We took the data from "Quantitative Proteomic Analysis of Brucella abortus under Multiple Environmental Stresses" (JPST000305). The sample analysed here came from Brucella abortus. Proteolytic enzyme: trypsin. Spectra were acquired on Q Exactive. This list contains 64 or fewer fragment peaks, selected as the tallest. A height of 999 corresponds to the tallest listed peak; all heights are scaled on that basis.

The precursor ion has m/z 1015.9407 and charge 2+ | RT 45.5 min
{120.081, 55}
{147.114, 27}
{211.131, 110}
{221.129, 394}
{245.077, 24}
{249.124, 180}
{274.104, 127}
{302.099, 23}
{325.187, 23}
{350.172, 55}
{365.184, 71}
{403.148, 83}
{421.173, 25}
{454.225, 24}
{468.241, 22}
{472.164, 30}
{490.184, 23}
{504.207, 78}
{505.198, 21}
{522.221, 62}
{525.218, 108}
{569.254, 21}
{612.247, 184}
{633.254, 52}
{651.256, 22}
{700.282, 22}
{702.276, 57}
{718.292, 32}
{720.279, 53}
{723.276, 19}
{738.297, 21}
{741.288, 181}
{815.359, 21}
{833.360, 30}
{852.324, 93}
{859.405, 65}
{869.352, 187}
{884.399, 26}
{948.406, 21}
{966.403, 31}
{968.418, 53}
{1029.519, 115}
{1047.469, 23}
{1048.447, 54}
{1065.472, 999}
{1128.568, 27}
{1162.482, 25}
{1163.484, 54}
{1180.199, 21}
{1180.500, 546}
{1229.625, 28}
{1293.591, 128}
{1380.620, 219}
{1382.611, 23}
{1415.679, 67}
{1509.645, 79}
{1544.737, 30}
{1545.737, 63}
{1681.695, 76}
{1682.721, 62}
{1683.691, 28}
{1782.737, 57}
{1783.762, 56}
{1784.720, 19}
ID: TFTGDESIDPVQESC(cam)SMK, 0.99
Modifications: carbamidomethylation on C15
Calculated monoisotopic mass: 2029.8609 Da
Share of listed intensity explained: 82%
Backbone bonds with an ion: 14 of 17
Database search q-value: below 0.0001
Protein: Leu/Ile/Val-binding protein homolog 4 (BruAb2_0024, Q57A58)
What each peak is:
m/z 1065.472: y9
m/z 1180.500: y10
m/z 221.129: a2
m/z 1380.620: y12
m/z 869.352: y7
m/z 612.247: y5
m/z 741.288: y6
m/z 249.124: b2
m/z 1293.591: y11
m/z 274.104: internal-TGD
m/z 525.218: y4
m/z 852.324: y7-NH3
m/z 403.148: internal-TGDE
m/z 1509.645: y13
m/z 504.207: b5-H2O
m/z 1681.695: y15
m/z 365.184: y3
m/z 522.221: b5
m/z 1782.737: y16
m/z 120.081: immonium F
m/z 350.172: b3
m/z 1163.484: y10-NH3
m/z 1048.447: y9-NH3
m/z 968.418: y8
m/z 720.279: b7-H2O
m/z 633.254: b6-H2O
m/z 966.403: b9
m/z 833.360: b8-H2O
m/z 147.114: y1
m/z 421.173: internal-FTGD
m/z 1162.482: y10-H2O
m/z 245.077: internal-DE
m/z 1047.469: y9-H2O
m/z 302.099: internal-GDE
m/z 325.187: internal-PVQ
m/z 651.256: b6
m/z 948.406: b9-H2O
m/z 738.297: b7
m/z 723.276: y6-H2O
Further peaks fit a co-eluting peptide: AAETLEGETVGLGGQDAHFK, 2+, precursor 1015.50. Ions: y8 859.405, y10 1029.519, y12 1229.625, y15 1544.737